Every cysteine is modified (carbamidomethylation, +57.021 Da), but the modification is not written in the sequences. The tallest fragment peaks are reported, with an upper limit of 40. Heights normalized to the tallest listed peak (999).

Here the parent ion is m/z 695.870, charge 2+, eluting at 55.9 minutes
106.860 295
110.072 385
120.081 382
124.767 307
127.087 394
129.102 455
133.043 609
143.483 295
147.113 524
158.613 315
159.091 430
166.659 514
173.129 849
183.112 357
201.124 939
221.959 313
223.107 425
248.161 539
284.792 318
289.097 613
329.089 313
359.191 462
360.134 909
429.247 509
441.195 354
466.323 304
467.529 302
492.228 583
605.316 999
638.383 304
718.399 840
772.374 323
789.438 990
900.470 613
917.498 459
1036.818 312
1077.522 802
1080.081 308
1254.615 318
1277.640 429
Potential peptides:
#1 ISLCQAILDETK 99%
Modified residues: only the fixed ones; Theoretical neutral mass: 1389.7174 Da; Explained intensity: 61%; Protein match: Annexin A1 (ANXA1, P04083); Location: 321-332; Taxon: Homo sapiens; Precursor neutral mass: 1389.725 Da; Residues whose order the peaks leave open: D9-E10
Peak identities: y_1-H2O 129.102, imm. C(cam) 133.043, y_1 147.113, a_2 173.129, b_2-H2O 183.112, b_2 201.124, y_2 248.161, int(CQ) 289.097, y_3-H2O 359.191, int(CQA) 360.134, y_4 492.228, y_5 605.316, y_6 718.399, y_7 789.438, y_8-NH3 900.470, y_8 917.498, y_9 1077.522, y_11 1277.640

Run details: Sample origin: Homo sapiens. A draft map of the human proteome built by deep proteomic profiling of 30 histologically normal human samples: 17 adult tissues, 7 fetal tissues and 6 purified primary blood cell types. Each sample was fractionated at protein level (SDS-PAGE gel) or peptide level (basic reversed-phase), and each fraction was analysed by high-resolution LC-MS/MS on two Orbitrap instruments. Experimental condition: clinical group: histologically normal; time: adult; material: esophagus; extract: basic reversed-phase peptide fractionation; method: basic reversed-phase fractionation, LTQ Orbitrap Velos; fraction: 21. Precursors were fragmented using HCD.